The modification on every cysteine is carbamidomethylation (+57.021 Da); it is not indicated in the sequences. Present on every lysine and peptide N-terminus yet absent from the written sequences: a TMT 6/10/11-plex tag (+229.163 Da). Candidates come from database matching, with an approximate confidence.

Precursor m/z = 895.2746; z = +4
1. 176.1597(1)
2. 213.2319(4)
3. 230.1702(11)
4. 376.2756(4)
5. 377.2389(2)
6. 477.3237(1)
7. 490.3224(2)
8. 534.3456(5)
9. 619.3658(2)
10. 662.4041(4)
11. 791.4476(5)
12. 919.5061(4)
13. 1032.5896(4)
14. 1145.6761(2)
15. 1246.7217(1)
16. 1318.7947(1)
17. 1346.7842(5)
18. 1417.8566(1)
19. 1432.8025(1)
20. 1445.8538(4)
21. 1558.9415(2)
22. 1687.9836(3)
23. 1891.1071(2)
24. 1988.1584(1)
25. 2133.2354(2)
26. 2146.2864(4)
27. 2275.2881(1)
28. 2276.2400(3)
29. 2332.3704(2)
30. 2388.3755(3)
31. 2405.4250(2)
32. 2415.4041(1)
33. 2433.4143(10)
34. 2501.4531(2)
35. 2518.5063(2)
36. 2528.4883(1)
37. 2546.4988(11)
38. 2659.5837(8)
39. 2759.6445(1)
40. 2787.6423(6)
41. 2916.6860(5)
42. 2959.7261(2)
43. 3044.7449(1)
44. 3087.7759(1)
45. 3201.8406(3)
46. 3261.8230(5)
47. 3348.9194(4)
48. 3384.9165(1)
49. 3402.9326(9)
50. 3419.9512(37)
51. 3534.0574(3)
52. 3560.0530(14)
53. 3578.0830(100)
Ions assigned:
3578.0830: p
230.1702: whole tag
2546.4988: b15
2433.4143: b14
2659.5837: b16
2787.6423: b17
534.3456: y3
2916.6860: b18
1346.7842: b7
791.4476: y5
662.4041: y4
376.2756: y1
1445.8538: b8
2146.2864: b12
919.5061: y6
1032.5896: y7
3201.8406: y21
1687.9836: b10
2332.3704: b13
619.3658: b3
2133.2354: y14
1891.1071: y12
377.2389: b1
2959.7261: y19
2518.5063: a15
2405.4250: a14
490.3224: b2
1145.6761: y8
1558.9415: b9
477.3237: y2
3044.7449: b19
1417.8566: a8
1432.8025: y10
2415.4041: b14-H2O
1318.7947: a7
1246.7217: y9
2528.4883: b15-H2O
2759.6445: a17
Call: FLEQQNKVLETKWTLLQEQGTK
Conf.: firm
Lower-ranked matches: none
Elemental formula: C152[13C]16H273N35[15N]4O45 | Protein: Keratin, type II cytoskeletal 6A (KRT6A, P02538) | Protein positions: 183-204 | Observed mass: 3577.069 Da

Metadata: organism=Homo sapiens. Recorded for this sample: material: esophageal biopsy; multiplexed: Barrett's esophagus, paired adjacent normal and non-Barrett's control biopsies. The peptides come from proteins digested with trypsin. Measured on Q Exactive HF-X. The software merged each recognised isotope cluster into one peak at charge 1.